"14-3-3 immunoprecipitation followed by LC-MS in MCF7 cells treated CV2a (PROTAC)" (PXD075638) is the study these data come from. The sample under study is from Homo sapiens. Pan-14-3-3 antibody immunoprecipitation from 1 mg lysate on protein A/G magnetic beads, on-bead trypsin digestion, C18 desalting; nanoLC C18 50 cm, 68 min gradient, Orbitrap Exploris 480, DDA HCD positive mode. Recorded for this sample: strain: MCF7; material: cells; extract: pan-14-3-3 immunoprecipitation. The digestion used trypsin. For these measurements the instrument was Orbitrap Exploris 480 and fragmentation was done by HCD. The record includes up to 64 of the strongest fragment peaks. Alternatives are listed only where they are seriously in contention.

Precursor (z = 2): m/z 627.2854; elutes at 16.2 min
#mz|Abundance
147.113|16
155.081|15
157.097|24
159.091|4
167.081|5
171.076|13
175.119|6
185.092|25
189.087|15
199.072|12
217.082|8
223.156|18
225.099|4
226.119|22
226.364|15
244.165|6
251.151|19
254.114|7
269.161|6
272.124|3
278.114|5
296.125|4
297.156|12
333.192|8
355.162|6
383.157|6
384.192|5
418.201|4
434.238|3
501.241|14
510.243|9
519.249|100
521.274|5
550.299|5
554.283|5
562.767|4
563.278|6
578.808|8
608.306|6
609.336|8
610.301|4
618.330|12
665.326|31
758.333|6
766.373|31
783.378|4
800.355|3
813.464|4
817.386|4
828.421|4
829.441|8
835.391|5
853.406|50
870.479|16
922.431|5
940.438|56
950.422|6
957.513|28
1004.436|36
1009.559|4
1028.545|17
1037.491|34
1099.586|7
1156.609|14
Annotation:
147.113 y1
333.192 y2
434.238 y3
521.274 y4
608.306 y5
665.326 y6
766.373 y7
853.406 y8
940.438 y9
1037.491 y10
519.249 y10^2+
562.767 y11^2+
217.082 b2
835.391 y8-H2O
418.201 y8-H2O^2+
922.431 y9-H2O
510.243 y10-H2O^2+
199.072 b2-H2O
296.125 b3-H2O
383.157 b4-H2O
189.087 a2
157.097 int(SP-CO)
167.081 int(SP-H2O)
185.092 int(SP)
254.114 int(SPS-H2O)
272.124 int(SPS)
159.091 imm(W)
Potential peptides:
  ESPSSTGSSTWK	firm, 99%
Modifications: none | Chemical formula: C52H80N14O22 | Mass error: -0.7 ppm | Explained intensity: 56% | Bonds covered: 11 of 11 | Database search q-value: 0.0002 | Protein: CRACD-like protein (CRACDL, Q6NV74) | Species: Homo sapiens | Observed mass: 1252.556 Da